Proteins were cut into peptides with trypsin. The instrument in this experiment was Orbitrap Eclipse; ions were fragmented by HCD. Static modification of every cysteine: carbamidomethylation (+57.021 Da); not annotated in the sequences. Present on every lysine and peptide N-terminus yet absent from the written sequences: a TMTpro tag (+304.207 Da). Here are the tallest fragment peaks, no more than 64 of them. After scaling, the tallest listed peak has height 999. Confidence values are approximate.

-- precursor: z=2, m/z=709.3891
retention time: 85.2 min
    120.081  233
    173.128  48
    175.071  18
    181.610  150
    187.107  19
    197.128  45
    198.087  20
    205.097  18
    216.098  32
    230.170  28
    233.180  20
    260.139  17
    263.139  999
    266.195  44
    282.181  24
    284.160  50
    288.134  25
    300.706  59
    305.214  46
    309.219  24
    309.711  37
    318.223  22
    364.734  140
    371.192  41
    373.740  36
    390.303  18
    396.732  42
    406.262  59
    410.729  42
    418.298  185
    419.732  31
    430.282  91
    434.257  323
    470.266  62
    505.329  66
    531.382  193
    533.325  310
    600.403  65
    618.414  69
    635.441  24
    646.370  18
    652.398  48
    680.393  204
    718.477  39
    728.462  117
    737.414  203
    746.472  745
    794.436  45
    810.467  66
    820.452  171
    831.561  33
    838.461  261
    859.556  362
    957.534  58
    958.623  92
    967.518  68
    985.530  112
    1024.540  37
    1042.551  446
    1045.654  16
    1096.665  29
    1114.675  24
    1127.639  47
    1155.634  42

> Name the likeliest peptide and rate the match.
{"EVFGTFGIPF": "firm"}

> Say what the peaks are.
263.139,y2
434.257,b1
533.325,b2
680.393,b3
737.414,b4
838.461,b5
985.530,b6
1042.551,b7
1155.634,b8
820.452,b5-H2O
967.518,b6-H2O
1024.540,b7-H2O
406.262,a1
505.329,a2
652.398,a3
810.467,a5
957.534,a6
1127.639,a8
205.097,FG internal
120.081,imm(F)
305.214,intact tag

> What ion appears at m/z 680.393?
Ion b3 is the peak at m/z 680.393: the first 3 residues (EVF), charge 1+.

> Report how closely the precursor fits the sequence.
The mass error is +1.6 ppm, as the calculated m/z is 709.3880.

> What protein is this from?
Ubiquitin carboxyl-terminal hydrolase 7 (USP7, Q93009), residues 998 to 1007.

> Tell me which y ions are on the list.
y2.